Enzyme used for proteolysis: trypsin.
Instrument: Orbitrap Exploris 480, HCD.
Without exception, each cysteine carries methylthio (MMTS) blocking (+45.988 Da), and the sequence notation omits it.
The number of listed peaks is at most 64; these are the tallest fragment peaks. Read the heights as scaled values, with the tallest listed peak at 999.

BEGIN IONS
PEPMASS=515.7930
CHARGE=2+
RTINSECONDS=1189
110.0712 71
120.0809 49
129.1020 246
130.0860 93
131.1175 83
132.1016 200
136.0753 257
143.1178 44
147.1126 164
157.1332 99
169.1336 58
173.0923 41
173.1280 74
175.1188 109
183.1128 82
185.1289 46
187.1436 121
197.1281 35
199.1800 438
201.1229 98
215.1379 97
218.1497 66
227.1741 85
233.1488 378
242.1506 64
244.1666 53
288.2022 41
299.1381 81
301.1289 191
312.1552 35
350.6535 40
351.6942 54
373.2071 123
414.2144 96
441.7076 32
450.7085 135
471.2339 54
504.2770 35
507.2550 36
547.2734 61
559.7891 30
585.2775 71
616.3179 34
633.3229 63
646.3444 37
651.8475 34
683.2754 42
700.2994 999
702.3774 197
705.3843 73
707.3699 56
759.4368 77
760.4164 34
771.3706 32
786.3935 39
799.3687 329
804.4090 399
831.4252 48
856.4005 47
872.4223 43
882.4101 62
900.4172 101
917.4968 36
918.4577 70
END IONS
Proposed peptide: LIGTVSSPEK
Reliability: firm, 99%
PTMs: none
Elemental formula: C45H79N11O16
Monoisotopic mass: 1029.5706 Da
Mass error: +0.8 ppm
Explained intensity: 24%
Bond coverage: 6 of 9
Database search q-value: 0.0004
Stretches of unproven order: G3-T4, P8-E9
Matched peaks:
129.1020	y1-H2O
130.0860	y1-NH3
147.1126	y1
199.1800	a2
227.1741	b2
373.2071	y3
547.2734	y5
646.3444	y6
786.3935	y8-H2O
804.4090	y8
917.4968	y9